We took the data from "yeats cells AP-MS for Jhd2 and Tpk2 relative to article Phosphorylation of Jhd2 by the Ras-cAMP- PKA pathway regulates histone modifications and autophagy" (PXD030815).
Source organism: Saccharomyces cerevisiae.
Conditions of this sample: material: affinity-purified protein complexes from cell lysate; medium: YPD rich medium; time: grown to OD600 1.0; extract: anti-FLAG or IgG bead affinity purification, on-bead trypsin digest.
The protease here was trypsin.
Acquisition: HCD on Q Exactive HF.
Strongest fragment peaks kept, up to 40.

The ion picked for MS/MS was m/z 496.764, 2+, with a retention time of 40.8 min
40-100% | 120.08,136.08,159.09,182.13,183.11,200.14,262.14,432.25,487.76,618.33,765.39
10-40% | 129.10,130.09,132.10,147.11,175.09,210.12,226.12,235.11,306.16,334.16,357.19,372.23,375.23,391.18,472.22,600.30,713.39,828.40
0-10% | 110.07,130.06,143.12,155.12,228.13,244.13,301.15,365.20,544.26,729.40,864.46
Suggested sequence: QVFWGLDK 99%
Modifications: none; Chemical formula: C48H69N11O12; Calculated monoisotopic mass: 991.5127 Da; From protein: V-type proton ATPase catalytic subunit A (VMA1, P17255); Position in protein: 891-898; Observed mass: 991.513 Da; Specificity: one end was not made by the enzyme; Order not shown by the fragments: none
Ion assignments:
120.08 → Imm-F
129.10 → y1-H2O
130.09 → y1-NH3
147.11 → y1
159.09 → Imm-W
200.14 → a2
210.12 → b2-H2O
228.13 → b2
244.13 → y2-H2O
262.14 → y2
301.15 → y5-NH3(2+)
306.16 → internal-FW-CO
334.16 → internal-FW
357.19 → b3-H2O
375.23 → y3
391.18 → internal-FWG
432.25 → y4
472.22 → internal-WGLD
487.76 → precursor-H2O(2+)
544.26 → b4-NH3
600.30 → b5-H2O
618.33 → y5
765.39 → y6
828.40 → b7-H2O
864.46 → y7